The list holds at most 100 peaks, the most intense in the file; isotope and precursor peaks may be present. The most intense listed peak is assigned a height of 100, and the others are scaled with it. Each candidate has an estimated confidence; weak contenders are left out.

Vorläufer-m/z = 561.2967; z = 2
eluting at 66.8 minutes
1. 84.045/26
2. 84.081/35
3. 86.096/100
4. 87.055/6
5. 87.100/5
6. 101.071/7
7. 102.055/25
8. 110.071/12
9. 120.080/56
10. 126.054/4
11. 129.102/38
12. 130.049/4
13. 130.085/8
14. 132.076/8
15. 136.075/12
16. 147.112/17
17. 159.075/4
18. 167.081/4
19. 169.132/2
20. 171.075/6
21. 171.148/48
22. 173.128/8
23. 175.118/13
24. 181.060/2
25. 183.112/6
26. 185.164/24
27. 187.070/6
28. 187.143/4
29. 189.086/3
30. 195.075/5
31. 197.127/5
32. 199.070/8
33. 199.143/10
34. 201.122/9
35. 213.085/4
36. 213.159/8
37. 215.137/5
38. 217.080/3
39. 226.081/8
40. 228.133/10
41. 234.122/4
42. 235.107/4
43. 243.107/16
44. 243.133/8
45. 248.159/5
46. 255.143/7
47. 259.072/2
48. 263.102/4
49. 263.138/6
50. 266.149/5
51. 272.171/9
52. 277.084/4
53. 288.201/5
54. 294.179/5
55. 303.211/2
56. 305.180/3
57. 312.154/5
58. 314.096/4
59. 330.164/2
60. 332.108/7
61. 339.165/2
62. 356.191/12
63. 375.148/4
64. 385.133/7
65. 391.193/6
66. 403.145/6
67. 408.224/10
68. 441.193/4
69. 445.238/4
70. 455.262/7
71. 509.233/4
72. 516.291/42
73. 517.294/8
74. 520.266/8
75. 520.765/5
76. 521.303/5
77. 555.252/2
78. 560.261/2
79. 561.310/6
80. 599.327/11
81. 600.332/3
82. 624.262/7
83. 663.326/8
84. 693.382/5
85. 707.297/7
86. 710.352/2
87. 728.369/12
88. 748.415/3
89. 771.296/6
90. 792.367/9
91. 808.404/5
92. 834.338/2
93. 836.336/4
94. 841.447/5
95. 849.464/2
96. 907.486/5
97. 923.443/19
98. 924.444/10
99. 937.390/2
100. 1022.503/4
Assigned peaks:
| m/z | ion |
|---|---|
| 147.112 | y(1) |
| 294.179 | y(2) |
| 408.224 | y(3) |
| 521.303 | y(4) |
| 693.382 | y(6) |
| 808.404 | y(7) |
| 923.443 | y(8) |
| 1022.503 | y(9) |
| 199.143 | b(2) |
| 129.102 | y(1)-H2O |
| 130.085 | y(1)-NH3 |
| 391.193 | y(3)-NH3 |
| 171.148 | a(2) |
| 314.096 | int(DDT-H2O) |
| 332.108 | int(DDT) |
| 403.145 | int(DDTA) |
| 84.081 | imm(K-NH3) |
| 86.096 | imm(L/I) |
| 87.055 | imm(N) |
| 120.080 | imm(F) |
| 87.100 | imm(L/I) iso1 |
| 924.444 | y(8) iso1 |
Interpretation: VVDDTAINFK
Match confidence: confident
Modifications: none
Calculated monoisotopic mass: 1120.5764 Da
Precursor error: +2.1 ppm
Bond coverage: 8 of 9
Order not shown by the fragments: T5-A6
Probably co-isolated: ESLEM[Oxidation]PFPR, charge 2, m/z 561.27; its peaks: y(1) 175.118, b(2) 217.080, y(2) 272.171, b(3) 330.164, y(4) 516.291, y(5) 663.326, y(6) 792.367

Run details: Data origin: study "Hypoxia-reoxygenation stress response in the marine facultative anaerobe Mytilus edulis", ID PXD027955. Organism: Mytilus edulis. Sample conditions: material: digestive gland mitochondria; extract: phosphoprotein enrichment; treatment: normoxic control. Cleavage enzyme: trypsin. Instrument for these spectra: Q Exactive.